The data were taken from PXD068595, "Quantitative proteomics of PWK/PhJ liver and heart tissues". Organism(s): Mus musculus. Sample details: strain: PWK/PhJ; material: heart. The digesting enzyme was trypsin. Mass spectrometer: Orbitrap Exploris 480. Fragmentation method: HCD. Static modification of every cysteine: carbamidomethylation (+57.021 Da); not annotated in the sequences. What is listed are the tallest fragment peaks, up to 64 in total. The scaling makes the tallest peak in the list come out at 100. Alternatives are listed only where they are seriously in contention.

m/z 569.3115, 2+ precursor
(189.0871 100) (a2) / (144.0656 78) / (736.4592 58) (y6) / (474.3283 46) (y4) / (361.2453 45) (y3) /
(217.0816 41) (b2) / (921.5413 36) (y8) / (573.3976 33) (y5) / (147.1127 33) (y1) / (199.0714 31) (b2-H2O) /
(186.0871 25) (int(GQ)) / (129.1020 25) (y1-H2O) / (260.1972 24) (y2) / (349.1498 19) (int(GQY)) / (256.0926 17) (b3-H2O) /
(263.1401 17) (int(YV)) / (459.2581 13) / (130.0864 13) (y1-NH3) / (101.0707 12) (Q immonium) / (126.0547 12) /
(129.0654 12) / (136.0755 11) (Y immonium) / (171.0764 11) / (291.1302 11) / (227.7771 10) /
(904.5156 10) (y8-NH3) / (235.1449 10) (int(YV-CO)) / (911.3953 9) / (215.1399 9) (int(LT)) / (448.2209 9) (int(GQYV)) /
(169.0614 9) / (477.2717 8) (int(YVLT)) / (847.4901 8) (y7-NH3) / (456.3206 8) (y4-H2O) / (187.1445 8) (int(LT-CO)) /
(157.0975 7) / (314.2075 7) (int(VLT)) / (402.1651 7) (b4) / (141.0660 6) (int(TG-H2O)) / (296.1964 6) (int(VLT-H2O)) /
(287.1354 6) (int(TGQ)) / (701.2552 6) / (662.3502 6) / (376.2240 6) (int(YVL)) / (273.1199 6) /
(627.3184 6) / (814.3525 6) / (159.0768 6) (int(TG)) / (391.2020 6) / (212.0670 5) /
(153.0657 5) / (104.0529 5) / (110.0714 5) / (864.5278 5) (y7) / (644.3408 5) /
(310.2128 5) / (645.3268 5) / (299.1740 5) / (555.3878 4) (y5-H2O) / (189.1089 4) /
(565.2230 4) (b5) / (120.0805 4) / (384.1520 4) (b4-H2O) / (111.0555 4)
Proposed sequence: DTGQYVLTLK - high
Modifications: none | Elemental formula: C51H84N12O17 | Calculated mass: 1136.6077 Da | Explained intensity: 73%